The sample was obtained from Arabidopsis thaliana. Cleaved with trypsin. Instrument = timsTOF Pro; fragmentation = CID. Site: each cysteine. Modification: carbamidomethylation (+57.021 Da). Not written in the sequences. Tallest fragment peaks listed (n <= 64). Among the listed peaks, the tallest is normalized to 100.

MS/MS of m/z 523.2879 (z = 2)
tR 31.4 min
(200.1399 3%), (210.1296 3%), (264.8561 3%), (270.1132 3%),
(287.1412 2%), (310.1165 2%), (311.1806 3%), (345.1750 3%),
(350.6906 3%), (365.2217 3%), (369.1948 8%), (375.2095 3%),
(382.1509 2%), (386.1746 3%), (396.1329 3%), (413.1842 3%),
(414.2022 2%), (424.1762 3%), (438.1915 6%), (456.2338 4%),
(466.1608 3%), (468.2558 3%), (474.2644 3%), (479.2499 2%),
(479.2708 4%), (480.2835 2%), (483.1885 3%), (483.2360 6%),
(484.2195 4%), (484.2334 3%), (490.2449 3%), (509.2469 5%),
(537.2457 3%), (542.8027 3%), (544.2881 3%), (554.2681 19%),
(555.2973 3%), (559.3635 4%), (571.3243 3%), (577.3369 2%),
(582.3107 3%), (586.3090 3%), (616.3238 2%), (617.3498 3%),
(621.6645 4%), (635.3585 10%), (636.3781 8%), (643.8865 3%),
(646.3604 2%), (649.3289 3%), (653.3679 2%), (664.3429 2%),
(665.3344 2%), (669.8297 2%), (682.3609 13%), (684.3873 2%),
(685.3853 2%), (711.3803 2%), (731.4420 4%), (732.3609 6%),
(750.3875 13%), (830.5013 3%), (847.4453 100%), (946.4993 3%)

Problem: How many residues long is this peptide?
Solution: Its length is 10 residues.

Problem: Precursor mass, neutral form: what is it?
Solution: With 1.00728 as the proton mass, (m/z − 1.00728) × 2 = 1044.561 Da.

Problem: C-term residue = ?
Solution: Phenylalanine, written F.

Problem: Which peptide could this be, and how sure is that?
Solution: VVPDGVNAKF [confident]

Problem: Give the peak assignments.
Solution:
365.22	y3
479.27	y4
635.36	y6
750.39	y7
847.45	y8
946.50	y9
468.26	b5
732.36	y7-H2O
664.34	b7-NH3
200.14	int(AK)
270.11	int(PDG)
386.17	int(DGVN)